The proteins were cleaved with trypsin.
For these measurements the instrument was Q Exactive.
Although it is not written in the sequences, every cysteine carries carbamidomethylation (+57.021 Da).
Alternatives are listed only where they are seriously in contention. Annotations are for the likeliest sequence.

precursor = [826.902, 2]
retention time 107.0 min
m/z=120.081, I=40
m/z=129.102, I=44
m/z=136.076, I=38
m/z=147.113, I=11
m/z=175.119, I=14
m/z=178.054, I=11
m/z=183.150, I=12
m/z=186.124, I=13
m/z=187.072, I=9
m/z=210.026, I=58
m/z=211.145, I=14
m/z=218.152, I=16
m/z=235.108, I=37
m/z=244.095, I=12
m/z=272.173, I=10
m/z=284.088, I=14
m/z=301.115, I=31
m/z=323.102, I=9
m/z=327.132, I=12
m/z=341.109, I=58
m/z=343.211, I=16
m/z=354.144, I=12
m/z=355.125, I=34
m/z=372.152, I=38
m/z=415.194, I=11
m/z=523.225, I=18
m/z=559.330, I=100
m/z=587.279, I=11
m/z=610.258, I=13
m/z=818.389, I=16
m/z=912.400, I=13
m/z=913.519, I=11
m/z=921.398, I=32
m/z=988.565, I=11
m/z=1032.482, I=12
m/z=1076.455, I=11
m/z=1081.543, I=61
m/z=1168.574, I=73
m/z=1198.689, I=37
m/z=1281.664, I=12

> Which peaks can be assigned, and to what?
mz,ion
147.11,y1 +K
218.15,y2 +A
559.33,y5 +PMI
1081.54,y9
1168.57,y10 +S
1281.66,y11 +I
301.12,b3 +QGD
372.15,b4 +A
129.10,y1-H2O
284.09,b3-NH3
354.14,b4-H2O
355.13,b4-NH3
818.39,p-NH3^2+
187.07,internal DA
244.10,internal GDA
120.08,F immonium
136.08,Y immonium

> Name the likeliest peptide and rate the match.
QGDAISPFYDPMIAK
Probability: 99%

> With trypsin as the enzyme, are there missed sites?
Count: 0.